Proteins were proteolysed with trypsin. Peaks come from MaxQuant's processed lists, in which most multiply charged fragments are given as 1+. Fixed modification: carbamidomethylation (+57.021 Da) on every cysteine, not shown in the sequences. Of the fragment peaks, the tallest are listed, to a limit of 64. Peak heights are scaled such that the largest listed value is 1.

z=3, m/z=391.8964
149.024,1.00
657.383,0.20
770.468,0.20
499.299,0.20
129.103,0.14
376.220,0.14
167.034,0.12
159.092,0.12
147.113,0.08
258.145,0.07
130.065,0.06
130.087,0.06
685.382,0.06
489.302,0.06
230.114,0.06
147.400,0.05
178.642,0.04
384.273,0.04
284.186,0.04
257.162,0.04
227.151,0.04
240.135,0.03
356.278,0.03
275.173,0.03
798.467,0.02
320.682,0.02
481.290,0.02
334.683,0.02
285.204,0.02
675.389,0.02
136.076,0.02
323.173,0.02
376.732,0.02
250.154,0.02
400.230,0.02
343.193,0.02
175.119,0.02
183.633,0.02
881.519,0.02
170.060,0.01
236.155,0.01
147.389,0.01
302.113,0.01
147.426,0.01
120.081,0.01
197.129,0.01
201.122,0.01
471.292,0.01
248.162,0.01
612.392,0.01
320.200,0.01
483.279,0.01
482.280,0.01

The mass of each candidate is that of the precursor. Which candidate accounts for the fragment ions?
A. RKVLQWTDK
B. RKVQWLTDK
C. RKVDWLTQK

C, that is, RKVDWLTQK. The number of matched b and y ions is 3 for A, 3 for B and 12 for C.

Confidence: 99%
Labelled peaks: y1-H2O = 129.103; y1-NH3 = 130.087; y1 = 147.113; Imm-W = 159.092; b3-H2O(2+) = 183.633; b4(2+) = 250.154; y2-H2O = 257.162; y2-NH3 = 258.145; y2 = 275.173; b2 = 285.204; b5-NH3(2+) = 334.683; b5(2+) = 343.193; a3 = 356.278; y3 = 376.220; b3 = 384.273; y4-H2O = 471.292; b4-H2O = 481.290; b4-NH3 = 482.280; y4 = 489.302; b4 = 499.299; y5-H2O = 657.383; y5 = 675.389; b5 = 685.382; a6 = 770.468; b6 = 798.467